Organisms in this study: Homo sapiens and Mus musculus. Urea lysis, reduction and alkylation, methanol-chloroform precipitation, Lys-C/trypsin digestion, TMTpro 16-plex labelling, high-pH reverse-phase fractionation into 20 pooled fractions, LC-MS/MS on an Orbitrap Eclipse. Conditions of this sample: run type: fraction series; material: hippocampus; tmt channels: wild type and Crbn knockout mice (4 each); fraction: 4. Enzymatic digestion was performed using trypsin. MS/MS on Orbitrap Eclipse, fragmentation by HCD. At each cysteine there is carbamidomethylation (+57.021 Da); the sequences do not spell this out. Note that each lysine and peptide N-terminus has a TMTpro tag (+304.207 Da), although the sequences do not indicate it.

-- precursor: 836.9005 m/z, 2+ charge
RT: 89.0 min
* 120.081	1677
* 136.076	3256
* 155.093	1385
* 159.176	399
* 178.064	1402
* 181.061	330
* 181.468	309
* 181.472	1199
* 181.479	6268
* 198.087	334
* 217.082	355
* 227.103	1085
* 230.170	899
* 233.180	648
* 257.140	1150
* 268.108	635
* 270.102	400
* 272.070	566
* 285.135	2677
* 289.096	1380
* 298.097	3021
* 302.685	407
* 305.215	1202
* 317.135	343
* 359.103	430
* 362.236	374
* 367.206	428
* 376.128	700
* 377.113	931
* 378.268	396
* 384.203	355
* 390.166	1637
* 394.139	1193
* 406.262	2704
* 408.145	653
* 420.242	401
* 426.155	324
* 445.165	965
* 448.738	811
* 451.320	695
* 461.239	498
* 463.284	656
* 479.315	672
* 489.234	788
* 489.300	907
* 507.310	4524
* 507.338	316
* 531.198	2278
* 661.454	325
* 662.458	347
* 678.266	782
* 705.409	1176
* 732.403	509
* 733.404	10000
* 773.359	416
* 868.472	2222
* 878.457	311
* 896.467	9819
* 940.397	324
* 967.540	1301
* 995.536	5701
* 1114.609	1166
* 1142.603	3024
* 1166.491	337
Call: TTPEYVFHCQS, probability 0.99
Formula: C68[13C]7H110N16[15N]2O23S
Theoretical neutral mass: 1671.7887 Da
Share of listed intensity explained: 77%
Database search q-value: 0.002
Precursor neutral mass: 1671.786 Da
Stretches of unproven order: P3-E4, C9-S11
Assigned peaks:
* 120.081	1677 Imm-F
* 136.076	3256 Imm-Y
* 155.093	1385 n/a
* 159.176	399 n/a
* 178.064	1402 n/a
* 181.061	330 n/a
* 181.468	309 n/a
* 181.472	1199 n/a
* 181.479	6268 n/a
* 198.087	334 n/a
* 217.082	355 y2-NH3
* 227.103	1085 internal PE
* 230.170	899 n/a
* 233.180	648 n/a
* 257.140	1150 internal FH-CO
* 268.108	635 n/a
* 270.102	400 internal HC-CO
* 272.070	566 n/a
* 285.135	2677 internal FH
* 289.096	1380 internal CQ
* 298.097	3021 internal HC
* 302.685	407 n/a
* 305.215	1202 intact tag
* 317.135	343 n/a
* 359.103	430 n/a
* 362.236	374 n/a
* 367.206	428 n/a
* 376.128	700 y3-H2O
* 377.113	931 y3-NH3
* 378.268	396 a1
* 384.203	355 internal VFH
* 390.166	1637 internal PEY
* 394.139	1193 y3
* 406.262	2704 b1
* 408.145	653 n/a
* 420.242	401 n/a
* 426.155	324 internal HCQ
* 445.165	965 internal FHC
* 448.738	811 n/a
* 451.320	695 n/a
* 461.239	498 n/a
* 463.284	656 n/a
* 479.315	672 a2
* 489.234	788 internal PEYV
* 489.300	907 b2-H2O
* 507.310	4524 b2
* 507.338	316 n/a
* 531.198	2278 y4
* 661.454	325 n/a
* 662.458	347 n/a
* 678.266	782 y5
* 705.409	1176 a4
* 732.403	509 n/a
* 733.404	10000 b4
* 773.359	416 internal PEYVFH
* 868.472	2222 a5
* 878.457	311 b5-H2O
* 896.467	9819 b5
* 940.397	324 y7
* 967.540	1301 a6
* 995.536	5701 b6
* 1114.609	1166 a7
* 1142.603	3024 b7
* 1166.491	337 y9